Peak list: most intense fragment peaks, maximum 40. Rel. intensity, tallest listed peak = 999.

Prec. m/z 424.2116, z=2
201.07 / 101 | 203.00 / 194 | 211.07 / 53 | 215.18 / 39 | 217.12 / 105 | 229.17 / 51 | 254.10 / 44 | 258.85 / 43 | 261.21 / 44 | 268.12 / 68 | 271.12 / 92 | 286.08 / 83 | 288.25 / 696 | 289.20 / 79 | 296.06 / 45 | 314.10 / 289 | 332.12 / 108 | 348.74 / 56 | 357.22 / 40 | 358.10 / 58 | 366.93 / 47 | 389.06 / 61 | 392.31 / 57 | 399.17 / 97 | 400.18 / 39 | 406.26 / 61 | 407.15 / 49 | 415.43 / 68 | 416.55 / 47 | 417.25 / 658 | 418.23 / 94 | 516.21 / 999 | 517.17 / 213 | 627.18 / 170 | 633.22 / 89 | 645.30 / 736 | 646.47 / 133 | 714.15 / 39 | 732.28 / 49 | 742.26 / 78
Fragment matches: 288.25 y2 +IR, 417.25 y3 +E, 516.21 y4 +V, 645.30 y5 +E, 732.28 y6 +S, 203.00 b2 +DS, 332.12 b3 +E, 271.12 y2-NH3, 399.17 y3-H2O, 314.10 b3-H2O, 418.23 y3 isotope, 517.17 y4 isotope, 646.47 y5 isotope
Sequence: DSEVEIR
Match confidence: firm, 99%
Molecular formula: C34H58N10O15; Calculated monoisotopic mass: 846.4083 Da; Backbone bonds with an ion: 5 of 6; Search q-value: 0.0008; Species: Bacillus subtilis; Order taken from the database: I6-R7

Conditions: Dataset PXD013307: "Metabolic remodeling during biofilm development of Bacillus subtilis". The sample material stems from Bacillus subtilis subsp. subtilis NCIB 3610 = ATCC 6051 = DSM 10. Experimental condition: strain: NCIB 3610; material: pellicle biofilm cells; time: 28 h. Proteins were cut into peptides with trypsin. Fragmentation was done with HCD. Fragment m/z values are accurate only to about 0.5.